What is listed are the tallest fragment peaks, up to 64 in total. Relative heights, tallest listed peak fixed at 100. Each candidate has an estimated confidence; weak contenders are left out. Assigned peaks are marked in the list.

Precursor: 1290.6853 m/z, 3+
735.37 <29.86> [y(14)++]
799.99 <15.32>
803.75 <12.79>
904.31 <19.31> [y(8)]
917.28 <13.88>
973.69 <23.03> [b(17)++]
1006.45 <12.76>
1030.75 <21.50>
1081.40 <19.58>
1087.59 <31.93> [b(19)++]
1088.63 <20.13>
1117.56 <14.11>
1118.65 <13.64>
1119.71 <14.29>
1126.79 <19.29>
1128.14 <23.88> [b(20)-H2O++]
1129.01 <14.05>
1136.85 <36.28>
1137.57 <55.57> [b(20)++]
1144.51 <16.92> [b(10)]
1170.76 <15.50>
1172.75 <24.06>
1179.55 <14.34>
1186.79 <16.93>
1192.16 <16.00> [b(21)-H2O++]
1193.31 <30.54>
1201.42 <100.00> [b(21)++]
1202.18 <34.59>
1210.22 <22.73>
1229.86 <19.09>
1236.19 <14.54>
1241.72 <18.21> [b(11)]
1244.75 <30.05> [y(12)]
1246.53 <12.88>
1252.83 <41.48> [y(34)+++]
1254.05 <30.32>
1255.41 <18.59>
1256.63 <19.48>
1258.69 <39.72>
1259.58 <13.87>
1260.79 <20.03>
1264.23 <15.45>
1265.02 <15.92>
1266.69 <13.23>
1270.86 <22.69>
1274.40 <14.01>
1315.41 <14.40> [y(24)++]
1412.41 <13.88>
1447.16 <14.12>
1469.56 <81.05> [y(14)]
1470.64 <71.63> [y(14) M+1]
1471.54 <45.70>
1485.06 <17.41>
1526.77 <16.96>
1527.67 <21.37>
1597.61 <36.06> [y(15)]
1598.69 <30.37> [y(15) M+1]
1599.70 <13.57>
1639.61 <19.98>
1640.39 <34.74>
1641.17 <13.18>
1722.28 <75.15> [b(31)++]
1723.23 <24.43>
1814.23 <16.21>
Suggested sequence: LLIH[Carbamidomethyl]IPGQSQPSDLLYILDVQPQGGLLC[Carbamidomethyl]STQPSPK (15%); alternatively [Carbamidomethyl]-LLIHIPGQSQPSDLLYILDVQPQGGLLC[Carbamidomethyl]STQPSPK (15%)
The peaks do not settle the modification site.
Precursor neutral mass: 3869.034 Da

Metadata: For digestion, trypsin was used. Precursors were fragmented using CID. Expect fragment mass errors of up to 0.5 m/z.